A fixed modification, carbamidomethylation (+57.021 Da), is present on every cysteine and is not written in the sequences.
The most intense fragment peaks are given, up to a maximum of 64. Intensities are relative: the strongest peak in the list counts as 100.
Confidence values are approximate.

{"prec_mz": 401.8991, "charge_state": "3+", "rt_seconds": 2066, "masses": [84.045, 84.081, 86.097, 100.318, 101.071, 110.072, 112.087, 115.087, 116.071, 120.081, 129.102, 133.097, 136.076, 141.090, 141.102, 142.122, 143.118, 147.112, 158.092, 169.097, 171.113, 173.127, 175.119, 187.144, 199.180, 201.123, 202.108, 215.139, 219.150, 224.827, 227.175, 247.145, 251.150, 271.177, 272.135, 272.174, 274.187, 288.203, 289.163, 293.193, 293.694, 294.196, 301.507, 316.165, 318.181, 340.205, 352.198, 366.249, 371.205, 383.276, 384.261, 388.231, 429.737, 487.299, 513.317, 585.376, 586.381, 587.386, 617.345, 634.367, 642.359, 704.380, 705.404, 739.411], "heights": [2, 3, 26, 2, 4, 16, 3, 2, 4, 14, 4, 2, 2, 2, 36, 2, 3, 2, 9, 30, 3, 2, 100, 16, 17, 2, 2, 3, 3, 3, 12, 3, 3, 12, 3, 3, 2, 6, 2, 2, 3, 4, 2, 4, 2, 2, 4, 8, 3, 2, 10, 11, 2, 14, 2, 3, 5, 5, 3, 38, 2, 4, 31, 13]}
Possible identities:
#1 ITLHPEGLAPR [0.45]
#2 LTLHPEGLAPR [0.45]
I/L variants: identical fragment masses.
Measured neutral mass: 1202.675 Da
Fragment matches under the best match: y1 at 175.12; imm(L/I) at 86.10; a2 at 187.14; imm(H) at 110.07; y7 at 739.41; y1-NH3 at 158.09; internal TLH at 352.20; b2 at 215.14; imm(R-NH3) at 112.09; y2 at 272.17; imm(E-H2O) at 84.05; y5 at 513.32; y8-H2O^2 at 429.74; y6 at 642.36

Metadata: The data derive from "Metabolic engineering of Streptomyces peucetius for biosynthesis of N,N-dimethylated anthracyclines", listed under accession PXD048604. The sample was taken from Streptomyces peucetius subsp. caesius. The enzyme used for digestion was trypsin. Note that the data were acquired on Q Exactive HF with HCD fragmentation.